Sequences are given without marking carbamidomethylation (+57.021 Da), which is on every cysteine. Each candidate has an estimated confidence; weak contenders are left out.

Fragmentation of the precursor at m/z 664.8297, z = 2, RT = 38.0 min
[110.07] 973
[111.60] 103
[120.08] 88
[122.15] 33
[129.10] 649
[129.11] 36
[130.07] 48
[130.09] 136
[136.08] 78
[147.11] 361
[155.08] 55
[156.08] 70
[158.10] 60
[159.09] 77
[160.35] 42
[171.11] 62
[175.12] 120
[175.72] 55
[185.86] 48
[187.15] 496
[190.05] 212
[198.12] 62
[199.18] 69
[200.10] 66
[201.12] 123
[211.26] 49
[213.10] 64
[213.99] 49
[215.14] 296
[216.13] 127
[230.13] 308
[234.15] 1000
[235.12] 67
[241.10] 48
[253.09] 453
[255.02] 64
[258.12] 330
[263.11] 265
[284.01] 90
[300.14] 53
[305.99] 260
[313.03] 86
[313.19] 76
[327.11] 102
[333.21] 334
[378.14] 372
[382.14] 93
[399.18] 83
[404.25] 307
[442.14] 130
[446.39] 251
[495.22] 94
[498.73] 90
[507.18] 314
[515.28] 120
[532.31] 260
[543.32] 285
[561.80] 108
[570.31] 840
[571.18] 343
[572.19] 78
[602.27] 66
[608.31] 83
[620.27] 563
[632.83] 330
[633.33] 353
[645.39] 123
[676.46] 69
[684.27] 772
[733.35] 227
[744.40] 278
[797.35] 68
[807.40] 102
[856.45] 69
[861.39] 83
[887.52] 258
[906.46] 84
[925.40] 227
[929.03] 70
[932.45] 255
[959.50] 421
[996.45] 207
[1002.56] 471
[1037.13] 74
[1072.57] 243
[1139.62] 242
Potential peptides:
  (+42.01)-M(+15.99)HDELLQAVSK | 99%
Modifications: acetylation on the N-terminus and oxidation on M1 | Formula: C56H93N15O20S | Monoisotopic mass: 1327.6442 Da | Precursor error: +0.5 ppm | Share of listed intensity explained: 68% | Cleavages seen: 10 of 10 | Protein match: Zinc finger protein 829 (ZNF829, Q3KNS6) | Location: 22-32 | Neutral mass: 1327.645 Da | Order taken from the database: none
Fragment ions: y1 147.11, y2 234.15, y3 333.21, y4 404.25, y5 532.31, y6 645.39, y8 887.52, y9 1002.56, y10 1139.62, y10^2 570.31, b1 190.05, b2 327.11, b3 442.14, b4 571.18, b5 684.27, b6 797.35, b6^2 399.18, b7 925.40, b8 996.45, b8^2 498.73, y1-18 129.10, y1-17 130.09, y2-18 216.13, y5-17 515.28, y10-17^2 561.80, b2-64 263.11, b3-64 378.14, b4-64 507.18, b5-64 620.27, b6-64 733.35, b8-64 932.45, p-64^2 632.83, int(AV) 171.11, int(QA) 200.10, int(HD) 253.09, int(LQA) 313.19, int(HDE) 382.14, int(HDEL) 495.22, immonium H 110.07, p-64^2+i 633.33

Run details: The biological source of the sample is Homo sapiens. Peptides were produced with trypsin as the protease. Acquired with HCD fragmentation.